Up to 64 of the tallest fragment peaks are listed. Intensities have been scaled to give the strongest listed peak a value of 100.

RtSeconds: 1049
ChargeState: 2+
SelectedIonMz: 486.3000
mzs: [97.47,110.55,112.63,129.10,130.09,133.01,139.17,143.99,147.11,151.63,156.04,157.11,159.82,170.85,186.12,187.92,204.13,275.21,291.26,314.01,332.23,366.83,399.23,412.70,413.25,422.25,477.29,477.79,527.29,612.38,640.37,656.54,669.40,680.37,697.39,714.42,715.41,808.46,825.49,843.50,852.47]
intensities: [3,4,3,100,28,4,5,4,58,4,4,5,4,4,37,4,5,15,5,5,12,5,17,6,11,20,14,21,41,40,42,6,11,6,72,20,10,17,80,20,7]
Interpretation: RIEQIGKK
Certainty: 99%
Alternatives: nothing close
Formula: C42H78N14O12
Theoretical neutral mass: 970.5924 Da
Matched intensity: 80%
Bonds covered: 5 of 7
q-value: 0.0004
Organism: Flavobacterium johnsoniae
Assignments: 147.11: y1, 275.21: y2, 332.23: y3, 399.23: b3, 527.29: b4, 640.37: b5, 697.39: b6, 825.49: b7, 413.25: b7^2, 129.10: y1-18, 130.09: y1-17, 680.37: b6-17, 808.46: b7-17, 612.38: a5, 669.40: a6, 477.29: p-18^2, 477.79: p-17^2, 186.12: int GK

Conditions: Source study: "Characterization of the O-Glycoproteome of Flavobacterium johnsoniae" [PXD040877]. The sample analysed here came from Flavobacterium johnsoniae UW101. The sample: strain: UW101; material: soluble fraction; extract: SDS-PAGE gel bands, trypsin digest. The peptides result from digestion with trypsin. The instrument used was Orbitrap Fusion Lumos.